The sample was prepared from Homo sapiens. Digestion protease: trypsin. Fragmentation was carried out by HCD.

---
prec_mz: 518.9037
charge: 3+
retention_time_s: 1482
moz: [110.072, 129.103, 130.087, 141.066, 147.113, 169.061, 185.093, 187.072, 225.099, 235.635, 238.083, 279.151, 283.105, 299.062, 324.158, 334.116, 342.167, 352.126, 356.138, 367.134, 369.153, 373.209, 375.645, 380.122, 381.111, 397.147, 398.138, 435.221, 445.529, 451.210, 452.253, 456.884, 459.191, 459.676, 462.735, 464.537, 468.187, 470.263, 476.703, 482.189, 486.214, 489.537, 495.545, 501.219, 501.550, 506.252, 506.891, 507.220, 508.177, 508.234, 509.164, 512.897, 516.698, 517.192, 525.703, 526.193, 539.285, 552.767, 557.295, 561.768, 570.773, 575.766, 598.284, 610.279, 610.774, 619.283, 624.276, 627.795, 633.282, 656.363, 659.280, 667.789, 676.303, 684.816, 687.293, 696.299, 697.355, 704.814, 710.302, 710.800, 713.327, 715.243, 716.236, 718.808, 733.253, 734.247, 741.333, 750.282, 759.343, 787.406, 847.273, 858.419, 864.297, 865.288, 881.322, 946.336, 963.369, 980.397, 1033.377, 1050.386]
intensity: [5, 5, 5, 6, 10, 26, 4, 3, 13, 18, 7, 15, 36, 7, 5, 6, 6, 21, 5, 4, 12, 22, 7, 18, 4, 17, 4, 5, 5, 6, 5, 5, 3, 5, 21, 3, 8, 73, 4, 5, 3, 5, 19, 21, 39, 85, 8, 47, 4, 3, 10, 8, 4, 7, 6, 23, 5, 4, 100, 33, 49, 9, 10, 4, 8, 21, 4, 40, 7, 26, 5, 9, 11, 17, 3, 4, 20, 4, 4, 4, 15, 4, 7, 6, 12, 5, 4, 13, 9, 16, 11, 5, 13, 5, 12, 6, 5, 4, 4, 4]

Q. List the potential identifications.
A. EGNNESHMVSPPEK
Probability correct: 99%
Lower-ranked matches: n/a

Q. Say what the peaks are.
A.
mz,ion
557.295,y5
506.252,y9^2
470.263,y4
570.773,y10^2
627.795,y11^2
283.105,b3-H2O
561.768,y10-H2O^2
169.061,b2-H2O
656.363,y6
526.193,b5-H2O
373.209,y3
619.283,y11-NH3^2
462.735,y8^2
235.635,y4^2
397.147,b4-H2O
684.816,y12^2
787.406,y7
713.327,y13^2
279.151,y5^2
750.282,b7-H2O
225.099,SH internal
881.322,b8-H2O
676.303,y12-NH3^2
147.113,y1
468.187,NESH internal
512.897,prec-H2O^3
375.645,b7-H2O^2
129.103,y1-H2O
539.285,y5-H2O
110.072,H immonium
324.158,PPE internal
452.253,y4-H2O
130.087,y1-NH3
356.138,SHM internal
704.814,y13-NH3^2
185.093,SP internal
980.397,b9-H2O
187.072,b2

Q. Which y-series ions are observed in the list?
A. y1, y3, y4, y5, y6, y7, y8, y9, y10, y11, y12 and y13.

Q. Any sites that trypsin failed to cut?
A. None were missed.

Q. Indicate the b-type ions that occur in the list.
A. b2.

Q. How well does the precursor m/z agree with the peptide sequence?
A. With a calculated m/z of 518.9000, the error comes to +7.2 ppm.